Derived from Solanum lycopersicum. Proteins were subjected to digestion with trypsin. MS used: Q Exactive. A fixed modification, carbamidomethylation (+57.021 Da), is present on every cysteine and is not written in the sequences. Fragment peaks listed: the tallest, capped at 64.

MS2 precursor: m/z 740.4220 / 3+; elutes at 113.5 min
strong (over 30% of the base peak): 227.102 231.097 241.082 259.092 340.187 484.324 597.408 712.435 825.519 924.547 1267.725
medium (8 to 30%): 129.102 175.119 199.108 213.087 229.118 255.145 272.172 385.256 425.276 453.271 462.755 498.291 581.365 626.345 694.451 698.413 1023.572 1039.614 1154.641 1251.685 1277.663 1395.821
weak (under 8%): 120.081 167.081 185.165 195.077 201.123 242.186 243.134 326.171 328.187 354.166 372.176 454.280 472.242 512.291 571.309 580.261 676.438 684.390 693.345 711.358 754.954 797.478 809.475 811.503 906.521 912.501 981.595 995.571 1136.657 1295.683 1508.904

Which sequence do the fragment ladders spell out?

Neutral mass 2218.244 Da (precursor m/z 740.4220, 3+).

y series, C-terminal residue first, counted from water plus a proton (19.018):
y1 175.119: +156.101 = R
y2 272.172: +97.053 = P
y3 385.256: +113.084 = L/I
y4 484.324: +99.068 = V
y5 597.408: +113.084 = L/I
y6 712.435: +115.027 = D
y7 825.519: +113.084 = L/I
y9 1039.614: +214.095 = a gap that could be D + V
y10 1154.641: +115.027 = D
y11 1267.725: +113.084 = L/I
y12 1395.821: +128.096 = K
y13 1508.904: +113.083 = L/I
From the last y ion to the whole peptide (MH+): 710.35 = an unassigned stretch

The b ladder begins at 1.007 (a proton) and is read from the N-terminus:
b2 259.092: +258.085 = possibly E + E
b3 372.176: +113.084 = L/I
b 711.358: +339.182 = an unassigned stretch
b 1295.683: +584.325 = an unassigned stretch

The complement of y 1039.614 lies 115.04 from b 1295.683: D
The complement of y 825.519 lies 99.06 from b 1295.683: V

Result: [258.085 Da]L[339.182 Da]LKLDDVLDLVLPR, incomplete where a mass is shown. Mass does not tell L from I, so L stands for either.

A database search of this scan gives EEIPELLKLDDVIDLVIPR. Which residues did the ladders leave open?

Gap 258.085 -> EE (258.085)
Gap 339.182 -> PEL (339.179)
Its calculated mass is 2218.246 Da, and the precursor gives 2218.244.

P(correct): 0.99
Explained peaks: 175.12 = y1; 272.17 = y2; 385.26 = y3; 484.32 = y4; 597.41 = y5; 712.44 = y6; 825.52 = y7; 1039.61 = y9; 1154.64 = y10; 1267.73 = y11; 1395.82 = y12; 698.41 = y12++; 1508.90 = y13; 754.95 = y13++; 811.50 = y14++; 924.55 = y16++; 259.09 = b2; 372.18 = b3; 711.36 = b6; 1295.68 = b11; 255.15 = y2-NH3; 454.28 = y8-NH3++; 241.08 = b2-H2O; 354.17 = b3-H2O; 580.26 = b5-H2O; 693.35 = b6-H2O; 1277.66 = b11-H2O; 231.10 = a2; 199.11 = internal PE-CO; 201.12 = internal LD-CO; 227.10 = internal PE; 229.12 = internal LD; 242.19 = internal LK; 243.13 = internal EI; 328.19 = internal DVI; 340.19 = internal EIP; 453.27 = internal IPEL; 472.24 = internal KLDD; 581.37 = internal PELLK; 694.45 = internal PELLKL